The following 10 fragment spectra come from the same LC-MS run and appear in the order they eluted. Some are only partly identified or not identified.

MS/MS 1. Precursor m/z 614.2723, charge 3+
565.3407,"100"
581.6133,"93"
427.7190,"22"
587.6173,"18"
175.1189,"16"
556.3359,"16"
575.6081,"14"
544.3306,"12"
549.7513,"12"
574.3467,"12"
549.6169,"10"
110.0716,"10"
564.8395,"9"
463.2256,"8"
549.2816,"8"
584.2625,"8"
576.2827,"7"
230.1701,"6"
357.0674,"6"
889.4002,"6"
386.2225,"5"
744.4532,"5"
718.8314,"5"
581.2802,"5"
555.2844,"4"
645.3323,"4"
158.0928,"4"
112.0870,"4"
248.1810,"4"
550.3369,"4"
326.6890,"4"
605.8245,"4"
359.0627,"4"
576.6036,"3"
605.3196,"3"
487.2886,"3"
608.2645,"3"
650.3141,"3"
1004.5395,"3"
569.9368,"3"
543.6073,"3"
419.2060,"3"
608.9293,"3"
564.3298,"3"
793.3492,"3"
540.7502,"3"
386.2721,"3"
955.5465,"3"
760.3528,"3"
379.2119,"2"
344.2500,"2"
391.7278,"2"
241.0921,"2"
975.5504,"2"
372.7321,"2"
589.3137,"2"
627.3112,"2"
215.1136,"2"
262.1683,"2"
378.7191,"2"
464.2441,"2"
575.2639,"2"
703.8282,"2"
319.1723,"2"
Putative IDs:
1. (tmt)-RHESDEDS(ph)LGSSGR (99%)
What each peak is:
110.0716	imm(H)
112.0870	imm(R-NH3)
158.0928	y1-NH3+
175.1189	y1+
215.1136	y2-NH3+
230.1701	tag ion
262.1683	b2++
319.1723	y3+
326.6890	b3++
386.2721	b1+
419.2060	b5-NH3++
427.7190	b5++
463.2256	y5+
540.7502	b7-H2O++
549.7513	b7++
581.6133	precursor-H3PO4+++
584.2625	b8-H3PO4++
608.2645	precursor-H2O+++
645.3323	y7-H3PO4+
760.3528	y8-H3PO4+
889.4002	y9-H3PO4+

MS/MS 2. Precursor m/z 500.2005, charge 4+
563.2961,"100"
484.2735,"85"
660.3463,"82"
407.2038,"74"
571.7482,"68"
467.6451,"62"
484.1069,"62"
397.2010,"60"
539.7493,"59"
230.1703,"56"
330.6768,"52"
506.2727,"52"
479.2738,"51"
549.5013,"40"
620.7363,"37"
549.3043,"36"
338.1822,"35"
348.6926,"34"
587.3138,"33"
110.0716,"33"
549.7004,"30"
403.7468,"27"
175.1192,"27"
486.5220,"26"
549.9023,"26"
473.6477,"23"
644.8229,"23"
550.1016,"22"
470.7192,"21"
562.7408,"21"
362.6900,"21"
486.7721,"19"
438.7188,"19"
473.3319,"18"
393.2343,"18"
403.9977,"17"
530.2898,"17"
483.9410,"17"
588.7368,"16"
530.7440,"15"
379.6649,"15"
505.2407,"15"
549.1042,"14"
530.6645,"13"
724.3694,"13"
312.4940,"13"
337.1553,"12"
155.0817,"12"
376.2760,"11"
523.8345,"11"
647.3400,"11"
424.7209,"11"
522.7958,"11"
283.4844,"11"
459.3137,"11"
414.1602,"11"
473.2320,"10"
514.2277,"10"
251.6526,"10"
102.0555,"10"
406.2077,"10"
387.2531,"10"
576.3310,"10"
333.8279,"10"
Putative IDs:
1. (tmt)-YHGHS(ph)M(ox)SDPGVS(ph)YR (95%)
What each peak is:
110.0716	imm(H)
155.0817	int PG
175.1192	y1+
230.1703	tag ion
330.6768	y6-H3PO4++
338.1822	y2+
362.6900	b4++
379.6649	y6++
393.2343	b1+
397.2010	b5-H3PO4++
407.2038	y3-H3PO4+
414.1602	b8+++
470.7192	b6-H3PO4++
506.2727	y4-H3PO4+
530.2898	b2+
563.2961	y5-H3PO4+
571.7482	b8-H3PO4++
587.3138	b3+
620.7363	b8++
660.3463	y6-H3PO4+
724.3694	b4+

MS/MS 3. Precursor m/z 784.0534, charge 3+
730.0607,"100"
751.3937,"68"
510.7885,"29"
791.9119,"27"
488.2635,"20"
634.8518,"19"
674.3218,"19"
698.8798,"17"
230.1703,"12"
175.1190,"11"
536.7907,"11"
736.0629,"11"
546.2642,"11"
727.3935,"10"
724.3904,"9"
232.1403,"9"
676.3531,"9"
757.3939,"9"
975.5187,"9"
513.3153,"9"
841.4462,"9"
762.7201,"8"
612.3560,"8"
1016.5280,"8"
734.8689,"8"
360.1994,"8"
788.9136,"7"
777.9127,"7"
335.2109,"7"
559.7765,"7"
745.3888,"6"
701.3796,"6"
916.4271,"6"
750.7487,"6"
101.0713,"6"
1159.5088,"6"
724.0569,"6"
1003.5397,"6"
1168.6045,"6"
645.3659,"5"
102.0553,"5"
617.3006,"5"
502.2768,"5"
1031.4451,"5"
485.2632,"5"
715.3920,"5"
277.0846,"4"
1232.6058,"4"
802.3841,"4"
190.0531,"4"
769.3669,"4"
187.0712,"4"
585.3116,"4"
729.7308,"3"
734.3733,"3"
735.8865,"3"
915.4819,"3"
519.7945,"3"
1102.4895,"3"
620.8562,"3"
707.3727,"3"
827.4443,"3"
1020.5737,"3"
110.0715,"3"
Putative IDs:
1. (ac)-M(ox)EK(tmt)PAASTEPQGS(ph)RPALGR (99%)
What each peak is:
101.0713	imm(Q)
102.0553	imm(E)
175.1190	y1+
190.0531	b1+
230.1703	tag ion
232.1403	y2+
335.2109	y6++
510.7885	y10-H3PO4++
513.3153	y5+
559.7765	y10++
612.3560	b3-CH4SO+
676.3531	b3+
751.3937	precursor-H3PO4+++
762.7201	precursor-CH4SO+++
788.9136	y16-H3PO4++
915.4819	b6+
1016.5280	y17++
1020.5737	y10-H3PO4+
1168.6045	b9-CH4SO+
1232.6058	b9+

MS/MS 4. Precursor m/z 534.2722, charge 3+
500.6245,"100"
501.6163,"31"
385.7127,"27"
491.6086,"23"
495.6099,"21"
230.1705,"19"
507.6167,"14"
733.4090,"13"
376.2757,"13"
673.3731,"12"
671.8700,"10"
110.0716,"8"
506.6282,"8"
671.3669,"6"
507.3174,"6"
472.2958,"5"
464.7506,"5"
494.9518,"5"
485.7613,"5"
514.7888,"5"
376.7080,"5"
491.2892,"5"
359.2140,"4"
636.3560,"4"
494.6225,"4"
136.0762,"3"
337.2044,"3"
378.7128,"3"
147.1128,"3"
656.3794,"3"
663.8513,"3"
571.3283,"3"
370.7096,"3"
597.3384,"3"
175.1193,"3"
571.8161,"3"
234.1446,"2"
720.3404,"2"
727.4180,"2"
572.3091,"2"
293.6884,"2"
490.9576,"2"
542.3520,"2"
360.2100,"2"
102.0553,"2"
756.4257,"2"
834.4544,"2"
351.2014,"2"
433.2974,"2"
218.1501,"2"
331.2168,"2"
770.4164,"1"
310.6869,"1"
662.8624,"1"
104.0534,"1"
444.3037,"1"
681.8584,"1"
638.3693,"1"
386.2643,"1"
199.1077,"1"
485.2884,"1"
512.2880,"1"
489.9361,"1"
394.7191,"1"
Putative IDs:
1. (tmt)-RPMSS(ph)PEMK(tmt) (95%)
What each peak is:
102.0553	imm(E)
104.0534	imm(M)
230.1705	tag ion
351.2014	b4++
376.2757	y1+
385.7127	b5-H3PO4++
386.2643	b1+
501.6163	precursor-H3PO4+++
507.3174	y2+
597.3384	b3-NH3+
636.3560	y3+
733.4090	y4+
770.4164	b5-H3PO4+

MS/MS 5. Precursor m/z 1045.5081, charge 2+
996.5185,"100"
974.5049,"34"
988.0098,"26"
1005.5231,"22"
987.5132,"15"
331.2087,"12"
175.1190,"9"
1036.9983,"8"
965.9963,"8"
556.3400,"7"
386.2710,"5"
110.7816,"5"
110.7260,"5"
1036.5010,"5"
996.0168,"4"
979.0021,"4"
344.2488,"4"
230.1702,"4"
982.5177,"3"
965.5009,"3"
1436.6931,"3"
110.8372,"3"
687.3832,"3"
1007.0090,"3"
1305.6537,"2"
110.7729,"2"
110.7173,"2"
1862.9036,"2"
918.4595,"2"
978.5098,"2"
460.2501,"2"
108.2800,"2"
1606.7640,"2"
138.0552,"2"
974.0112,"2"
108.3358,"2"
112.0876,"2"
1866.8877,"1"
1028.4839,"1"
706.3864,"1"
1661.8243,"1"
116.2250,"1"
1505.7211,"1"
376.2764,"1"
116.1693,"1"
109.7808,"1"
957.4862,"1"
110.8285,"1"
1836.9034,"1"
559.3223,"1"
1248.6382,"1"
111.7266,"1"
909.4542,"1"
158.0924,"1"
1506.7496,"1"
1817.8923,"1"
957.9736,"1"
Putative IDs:
1. (tmt)-RTS(ph)MGGTQQQFVEGVR (90%)
2. (tmt)-RT(ph)SMGGTQQQFVEGVR (5%)
The doubt is over which residue is modified.
What each peak is, taking the likeliest candidate:
112.0876	imm(R-NH3)
158.0924	y1-NH3+
175.1190	y1+
230.1702	tag ion
331.2087	y3+
386.2710	b1+
460.2501	y4+
556.3400	b3-H3PO4+
559.3223	y5+
687.3832	b4-H3PO4+
706.3864	y6+
909.4542	b15-H3PO4++
996.5185	precursor-H3PO4++
1036.5010	precursor-H2O++
1036.9983	precursor-NH3++
1248.6382	y11+
1305.6537	y12+
1436.6931	y13+
1505.7211	y14-H3PO4+
1606.7640	y15-H3PO4+
1661.8243	b13-H3PO4+

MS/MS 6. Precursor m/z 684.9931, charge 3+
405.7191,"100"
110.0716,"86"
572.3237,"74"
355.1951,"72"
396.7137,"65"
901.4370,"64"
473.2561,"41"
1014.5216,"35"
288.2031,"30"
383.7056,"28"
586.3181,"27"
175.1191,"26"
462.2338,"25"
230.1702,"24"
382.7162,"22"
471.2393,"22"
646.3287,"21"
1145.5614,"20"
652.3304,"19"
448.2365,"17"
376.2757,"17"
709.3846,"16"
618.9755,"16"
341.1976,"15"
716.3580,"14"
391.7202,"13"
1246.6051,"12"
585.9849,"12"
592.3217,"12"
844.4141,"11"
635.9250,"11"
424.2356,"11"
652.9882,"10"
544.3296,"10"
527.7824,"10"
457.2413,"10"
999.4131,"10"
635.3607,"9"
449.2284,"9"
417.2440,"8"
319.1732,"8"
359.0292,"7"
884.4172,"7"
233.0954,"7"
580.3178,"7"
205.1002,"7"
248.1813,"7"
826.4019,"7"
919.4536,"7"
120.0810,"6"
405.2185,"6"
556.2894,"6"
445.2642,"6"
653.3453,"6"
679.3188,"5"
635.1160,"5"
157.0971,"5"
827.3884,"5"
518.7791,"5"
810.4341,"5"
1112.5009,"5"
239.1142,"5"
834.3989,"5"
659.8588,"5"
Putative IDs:
1. (tmt)-NEVHTMLGQS(ph)TEEIR (50%)
2. (tmt)-NEVHTMLGQST(ph)EEIR (45%)
The doubt is over which residue is modified.
What each peak is, taking the likeliest candidate:
110.0716	imm(H)
175.1191	y1+
205.1002	int TM-CO
230.1702	tag ion
233.0954	int TM
239.1142	int HT
288.2031	y2+
355.1951	b4++
396.7137	b5-H2O++
405.7191	b5++
417.2440	y3+
445.2642	a2+
462.2338	b6-H2O++
471.2393	b6++
473.2561	b2+
518.7791	b7-H2O++
527.7824	b7++
544.3296	a3+
556.2894	b8++
572.3237	b3+
652.3304	precursor-H3PO4+++
679.3188	precursor-NH3+++
709.3846	b4+
716.3580	y6-H3PO4+
810.4341	b5+
834.3989	b13-H3PO4++
844.4141	y7-H3PO4+
901.4370	y8-H3PO4+
999.4131	y8+
1014.5216	y9-H3PO4+
1112.5009	y9+
1145.5614	y10-H3PO4+
1246.6051	y11-H3PO4+

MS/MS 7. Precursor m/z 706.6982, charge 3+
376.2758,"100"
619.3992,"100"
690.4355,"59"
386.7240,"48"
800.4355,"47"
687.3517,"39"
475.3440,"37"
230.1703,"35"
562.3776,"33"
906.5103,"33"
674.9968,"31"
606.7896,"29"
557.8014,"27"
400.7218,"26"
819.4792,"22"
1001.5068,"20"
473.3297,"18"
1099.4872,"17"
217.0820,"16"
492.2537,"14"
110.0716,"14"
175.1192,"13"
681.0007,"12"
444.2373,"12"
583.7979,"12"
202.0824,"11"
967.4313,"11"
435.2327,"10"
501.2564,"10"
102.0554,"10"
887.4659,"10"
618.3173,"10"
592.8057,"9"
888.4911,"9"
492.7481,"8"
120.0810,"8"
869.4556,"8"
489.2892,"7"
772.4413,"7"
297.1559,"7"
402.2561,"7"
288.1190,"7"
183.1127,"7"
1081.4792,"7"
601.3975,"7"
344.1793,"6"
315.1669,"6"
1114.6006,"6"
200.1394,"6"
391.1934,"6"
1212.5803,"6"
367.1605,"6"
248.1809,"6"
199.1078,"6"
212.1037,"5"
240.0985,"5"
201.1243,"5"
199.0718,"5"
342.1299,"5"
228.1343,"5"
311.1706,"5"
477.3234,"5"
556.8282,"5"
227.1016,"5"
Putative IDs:
1. (tmt)-TASES(ph)ISNLSEAGSVK(tmt) (95%)
What each peak is:
102.0554	imm(E)
183.1127	int IS-H2O
199.0718	int SE-H2O
200.1394	int NL-CO
201.1243	int IS
202.0824	int SN
217.0820	int SE
228.1343	int NL
230.1703	tag ion
288.1190	int ASE
297.1559	int ISN-H2O
315.1669	int ISN
376.2758	y1+
402.2561	b2+
475.3440	y2+
489.2892	b3+
562.3776	y3+
619.3992	y4+
687.3517	b5-H3PO4+
690.4355	y5+
800.4355	b6-H3PO4+
819.4792	y6+
887.4659	b7-H3PO4+
906.5103	y7+
967.4313	b7-H2O+
1001.5068	b8-H3PO4+
1081.4792	b8-H2O+
1099.4872	b8+
1114.6006	b9-H3PO4+
1212.5803	b9+

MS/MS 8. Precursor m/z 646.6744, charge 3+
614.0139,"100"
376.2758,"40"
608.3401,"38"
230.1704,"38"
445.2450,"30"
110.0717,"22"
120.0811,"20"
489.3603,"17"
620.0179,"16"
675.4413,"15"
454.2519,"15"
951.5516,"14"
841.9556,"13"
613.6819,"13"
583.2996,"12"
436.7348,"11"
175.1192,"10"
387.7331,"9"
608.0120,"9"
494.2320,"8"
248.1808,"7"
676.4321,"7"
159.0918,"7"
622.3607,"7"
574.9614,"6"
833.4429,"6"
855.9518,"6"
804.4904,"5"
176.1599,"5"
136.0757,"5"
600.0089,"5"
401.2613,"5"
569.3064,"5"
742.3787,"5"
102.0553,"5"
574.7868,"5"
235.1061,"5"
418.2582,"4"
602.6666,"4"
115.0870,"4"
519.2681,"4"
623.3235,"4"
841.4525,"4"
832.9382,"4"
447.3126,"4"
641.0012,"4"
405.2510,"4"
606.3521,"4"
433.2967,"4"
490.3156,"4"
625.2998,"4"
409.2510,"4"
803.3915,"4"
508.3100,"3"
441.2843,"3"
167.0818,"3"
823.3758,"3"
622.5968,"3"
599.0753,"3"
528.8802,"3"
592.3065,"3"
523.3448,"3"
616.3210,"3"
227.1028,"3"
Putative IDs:
1. (tmt)-RRYS(ph)DFEWLK(tmt) (99%)
What each peak is:
102.0553	imm(E)
120.0811	imm(F)
136.0757	imm(Y)
159.0918	imm(W)
230.1704	tag ion
376.2758	y1+
387.7331	b4-H3PO4++
445.2450	b5-H3PO4++
489.3603	y2+
494.2320	b5++
583.2996	b7-H3PO4++
614.0139	precursor-H3PO4+++
641.0012	precursor-NH3+++
675.4413	y3+
804.4904	y4+
951.5516	y5+

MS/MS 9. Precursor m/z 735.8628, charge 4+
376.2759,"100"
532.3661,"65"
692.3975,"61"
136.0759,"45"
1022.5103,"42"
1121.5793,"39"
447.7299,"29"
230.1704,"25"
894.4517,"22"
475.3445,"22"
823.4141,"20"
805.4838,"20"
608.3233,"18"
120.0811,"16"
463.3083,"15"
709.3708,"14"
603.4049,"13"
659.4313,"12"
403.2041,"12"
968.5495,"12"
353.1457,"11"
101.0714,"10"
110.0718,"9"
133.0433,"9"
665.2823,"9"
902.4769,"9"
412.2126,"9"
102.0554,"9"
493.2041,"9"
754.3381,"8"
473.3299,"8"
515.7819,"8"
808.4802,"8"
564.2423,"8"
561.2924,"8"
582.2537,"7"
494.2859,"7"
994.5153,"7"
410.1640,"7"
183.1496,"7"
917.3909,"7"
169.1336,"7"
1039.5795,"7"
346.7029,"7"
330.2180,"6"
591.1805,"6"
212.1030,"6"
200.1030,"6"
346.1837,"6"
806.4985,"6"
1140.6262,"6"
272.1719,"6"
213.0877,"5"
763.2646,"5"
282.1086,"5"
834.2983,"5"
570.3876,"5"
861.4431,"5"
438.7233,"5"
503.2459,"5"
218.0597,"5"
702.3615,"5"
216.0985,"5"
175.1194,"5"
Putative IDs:
1. (tmt)-TYNTNAQVPDS(ph)AGTATAYLC(cam)GVK(tmt) (70%)
2. (tmt)-TYNTNAQVPDSAGT(ph)ATAYLC(cam)GVK(tmt) (25%)
The doubt is over which residue is modified.
What each peak is, taking the likeliest candidate:
101.0714	imm(Q)
133.0433	imm(C(cam))
136.0759	imm(Y)
200.1030	int AQ
213.0877	int PD
216.0985	int NT
218.0597	int C(cam)G
230.1704	tag ion
346.7029	y4++
376.2759	y1+
475.3445	y2+
493.2041	int YNTN
494.2859	b2+
532.3661	y3+
608.3233	b3+
692.3975	y4+
709.3708	b4+
805.4838	y5+
823.4141	b5+
861.4431	y15-H3PO4++
894.4517	b6+
968.5495	y6+
994.5153	a7+
1022.5103	b7+
1039.5795	y7+
1121.5793	b8+
1140.6262	y8+

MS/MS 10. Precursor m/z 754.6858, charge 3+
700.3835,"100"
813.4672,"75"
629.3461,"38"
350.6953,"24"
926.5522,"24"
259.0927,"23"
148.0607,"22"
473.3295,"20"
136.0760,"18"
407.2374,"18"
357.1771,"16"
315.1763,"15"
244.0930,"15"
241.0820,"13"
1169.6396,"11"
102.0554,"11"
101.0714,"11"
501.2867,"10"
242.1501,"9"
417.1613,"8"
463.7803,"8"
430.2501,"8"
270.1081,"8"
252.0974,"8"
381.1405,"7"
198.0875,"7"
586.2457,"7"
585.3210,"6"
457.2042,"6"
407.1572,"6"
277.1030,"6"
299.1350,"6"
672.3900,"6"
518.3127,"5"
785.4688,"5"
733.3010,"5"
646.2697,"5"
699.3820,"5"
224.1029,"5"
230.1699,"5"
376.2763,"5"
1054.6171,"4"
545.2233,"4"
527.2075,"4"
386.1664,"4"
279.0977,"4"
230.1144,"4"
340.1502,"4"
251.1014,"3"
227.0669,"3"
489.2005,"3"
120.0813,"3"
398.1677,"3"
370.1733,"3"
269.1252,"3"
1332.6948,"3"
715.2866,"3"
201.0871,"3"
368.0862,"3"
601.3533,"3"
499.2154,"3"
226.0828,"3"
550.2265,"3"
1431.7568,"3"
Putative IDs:
1. (tmt)-AEAQALLQDYVSTQS(ph)AEE (75%)
2. (tmt)-AEAQALLQDYVST(ph)QSAEE (10%)
3. (tmt)-AEAQALLQDYVS(ph)TQSAEE (10%)
The doubt is over which residue is modified.
What each peak is, taking the likeliest candidate:
101.0714	imm(Q)
102.0554	imm(E)
136.0760	imm(Y)
148.0607	y1+
201.0871	int EA
230.1144	int TQ
230.1699	tag ion
242.1501	int LQ
244.0930	int QD
251.1014	int DY-CO
259.0927	y2-H2O+
277.1030	y2+
279.0977	int DY
357.1771	int LQD
368.0862	int S(ph)AE
407.1572	int QDY
417.1613	y4-H3PO4+
430.2501	b2+
501.2867	b3+
545.2233	y5-H3PO4+
601.3533	a4+
629.3461	b4+
646.2697	y6-H3PO4+
672.3900	a5+
700.3835	b5+
733.3010	y7-H3PO4+
785.4688	a6+
813.4672	b6+
926.5522	b7+
1054.6171	b8+
1169.6396	b9+
1332.6948	b10+
1431.7568	b11+

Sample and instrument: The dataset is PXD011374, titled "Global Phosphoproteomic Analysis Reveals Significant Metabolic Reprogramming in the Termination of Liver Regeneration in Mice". Organism(s): Mus musculus. The proteins underwent trypsin digestion. Peptides were fragmented with HCD and the spectra were recorded on Q Exactive Plus.